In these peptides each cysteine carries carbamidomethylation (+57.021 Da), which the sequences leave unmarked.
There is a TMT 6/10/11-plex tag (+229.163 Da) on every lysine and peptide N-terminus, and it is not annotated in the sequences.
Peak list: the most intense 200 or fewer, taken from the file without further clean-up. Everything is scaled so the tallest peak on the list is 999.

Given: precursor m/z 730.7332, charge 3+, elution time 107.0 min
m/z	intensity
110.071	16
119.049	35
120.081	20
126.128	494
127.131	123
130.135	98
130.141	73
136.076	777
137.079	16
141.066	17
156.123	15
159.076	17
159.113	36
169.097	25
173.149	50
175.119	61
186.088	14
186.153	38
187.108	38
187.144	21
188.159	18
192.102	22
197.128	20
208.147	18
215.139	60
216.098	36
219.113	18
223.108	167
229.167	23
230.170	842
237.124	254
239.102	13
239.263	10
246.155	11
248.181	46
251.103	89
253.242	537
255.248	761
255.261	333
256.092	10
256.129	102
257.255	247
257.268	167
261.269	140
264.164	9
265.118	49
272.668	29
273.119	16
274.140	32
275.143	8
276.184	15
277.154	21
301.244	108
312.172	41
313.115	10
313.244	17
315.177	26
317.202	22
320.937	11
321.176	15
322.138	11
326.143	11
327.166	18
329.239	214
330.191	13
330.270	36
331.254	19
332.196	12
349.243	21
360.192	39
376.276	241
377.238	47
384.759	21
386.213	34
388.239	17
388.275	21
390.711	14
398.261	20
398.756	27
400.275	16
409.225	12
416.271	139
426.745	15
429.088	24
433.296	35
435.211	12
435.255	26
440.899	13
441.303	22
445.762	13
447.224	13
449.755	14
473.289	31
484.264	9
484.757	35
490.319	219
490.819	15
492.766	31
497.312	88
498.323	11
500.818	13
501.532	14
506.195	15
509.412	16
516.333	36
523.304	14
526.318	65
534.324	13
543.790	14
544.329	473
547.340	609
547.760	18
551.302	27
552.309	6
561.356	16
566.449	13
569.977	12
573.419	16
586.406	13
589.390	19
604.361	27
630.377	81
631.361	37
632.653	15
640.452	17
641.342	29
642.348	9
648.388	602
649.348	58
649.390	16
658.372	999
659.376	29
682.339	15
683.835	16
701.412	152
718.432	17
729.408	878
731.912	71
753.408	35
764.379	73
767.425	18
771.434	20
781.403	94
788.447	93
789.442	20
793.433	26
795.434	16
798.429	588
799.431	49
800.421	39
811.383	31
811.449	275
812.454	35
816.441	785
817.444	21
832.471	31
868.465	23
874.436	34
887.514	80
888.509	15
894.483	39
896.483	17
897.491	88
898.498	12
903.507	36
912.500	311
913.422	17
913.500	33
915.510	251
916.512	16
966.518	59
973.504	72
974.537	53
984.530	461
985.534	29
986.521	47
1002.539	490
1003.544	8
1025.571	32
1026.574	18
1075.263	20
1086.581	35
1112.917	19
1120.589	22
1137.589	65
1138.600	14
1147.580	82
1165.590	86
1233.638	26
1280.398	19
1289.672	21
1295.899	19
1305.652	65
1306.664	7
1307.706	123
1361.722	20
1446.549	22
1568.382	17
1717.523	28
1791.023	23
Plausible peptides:
- VSQNASVSYITYTGNK | 99%
Modified residues: only the fixed ones | Elemental formula: C91[13C]8H158N22[15N]2O31 | Bonds covered: 13 of 15 | Protein match: Aldehyde dehydrogenase 16 family, member A1 (A0A3Q2FW60) | Protein's organism: Cyprinodon variegatus | Order not shown by the fragments: A5-S6, Y9-I10
Fragment ions:
126.128 → tag reporter
127.131 → tag reporter
130.135 → tag reporter
130.141 → tag reporter
136.076 → Imm-Y
137.079 → Imm-Y 13C
141.066 → AS-H2O internal
159.076 → AS internal
159.113 → SV-CO internal
169.097 → SV-H2O internal
186.088 → NA internal
187.108 → SV internal
187.144 → IT-CO internal
197.128 → IT-H2O internal
215.139 → IT internal
216.098 → SQ internal
223.108 → SY-CO internal
230.170 → whole tag
237.124 → TY-CO internal
251.103 → SY internal
256.129 → SVS-H2O internal
265.118 → TY internal
273.119 → NAS internal
274.140 → SVS internal
275.143 → SVS internal 13C
277.154 → YI internal
301.244 → a1
322.138 → YTG internal
329.239 → b1
376.276 → y1
388.275 → a2
398.261 → b2-H2O
416.271 → b2
473.289 → y2-NH3
490.319 → y2
516.333 → a3
526.318 → b3-H2O
544.329 → b3
547.340 → y3
630.377 → y4-H2O
631.361 → y4-NH3
641.342 → b4-NH3
642.348 → b4-NH3 13C
648.388 → y4
649.390 → y4 13C
658.372 → b4
659.376 → b4 13C
788.447 → a6
793.433 → y5-H2O
798.429 → b6-H2O
799.431 → b6-H2O 13C
811.449 → y5
812.454 → y5 13C
816.441 → b6
817.444 → b6 13C
887.514 → a7
888.509 → a7 13C
894.483 → y6-H2O
897.491 → b7-H2O
898.498 → b7-H2O 13C
912.500 → y6
913.500 → y6 13C
915.510 → b7
916.512 → b7 13C
984.530 → b8-H2O
985.534 → b8-H2O 13C
1002.539 → b8
1003.544 → b8 13C
1361.722 → b11-H2O

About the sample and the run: The sample derives from Cyprinodon variegatus. Recorded for this sample: run type: fraction series; material: liver; sex: male; TMT mix: 5 ethinyl estradiol 100 ng/L pools and 5 solvent control (DMSO) pools; time: 7 days exposure. Enzymatic digestion was performed using trypsin. MS used: LTQ Orbitrap Elite.